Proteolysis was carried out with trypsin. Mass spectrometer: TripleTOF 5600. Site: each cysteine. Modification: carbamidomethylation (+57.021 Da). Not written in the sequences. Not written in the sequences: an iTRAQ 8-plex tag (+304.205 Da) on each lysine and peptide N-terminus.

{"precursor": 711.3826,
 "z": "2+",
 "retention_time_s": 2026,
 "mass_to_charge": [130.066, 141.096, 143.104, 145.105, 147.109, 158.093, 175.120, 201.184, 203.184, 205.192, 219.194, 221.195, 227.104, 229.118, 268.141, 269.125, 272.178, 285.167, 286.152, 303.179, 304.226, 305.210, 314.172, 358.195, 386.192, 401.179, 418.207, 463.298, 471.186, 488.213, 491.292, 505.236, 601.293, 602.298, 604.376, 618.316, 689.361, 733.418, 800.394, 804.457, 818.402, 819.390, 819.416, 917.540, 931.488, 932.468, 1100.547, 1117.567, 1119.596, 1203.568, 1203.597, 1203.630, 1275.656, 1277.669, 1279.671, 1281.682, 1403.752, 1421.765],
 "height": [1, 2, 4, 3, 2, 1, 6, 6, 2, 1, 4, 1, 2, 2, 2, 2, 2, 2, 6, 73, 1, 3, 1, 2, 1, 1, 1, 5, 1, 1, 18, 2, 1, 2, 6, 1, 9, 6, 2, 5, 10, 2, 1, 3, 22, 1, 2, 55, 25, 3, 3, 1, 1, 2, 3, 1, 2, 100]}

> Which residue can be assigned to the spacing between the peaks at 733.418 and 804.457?
The interval measures 71.039 and matches alanine (A), residue mass 71.037.

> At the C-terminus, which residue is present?
R (arginine).

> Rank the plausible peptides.
WIEALSDQR (high)

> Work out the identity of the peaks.
158.09 [y1-NH3] | 175.12 [y1] | 285.17 [y2-H2O] | 286.15 [y2-NH3] | 303.18 [y2] | 305.21 [intact tag] | 314.17 [internal-IEA] | 401.18 [y3-NH3] | 418.21 [y3] | 463.30 [a1] | 488.21 [y4-NH3] | 491.29 [b1] | 505.24 [y4] | 601.29 [y5-NH3] | 604.38 [b2] | 618.32 [y5] | 689.36 [y6] | 733.42 [b3] | 800.39 [y7-H2O] | 804.46 [b4] | 818.40 [y7] | 917.54 [b5] | 931.49 [y8] | 1119.60 [b7] | 1421.77 [prec]

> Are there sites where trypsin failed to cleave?
The peptide contains none.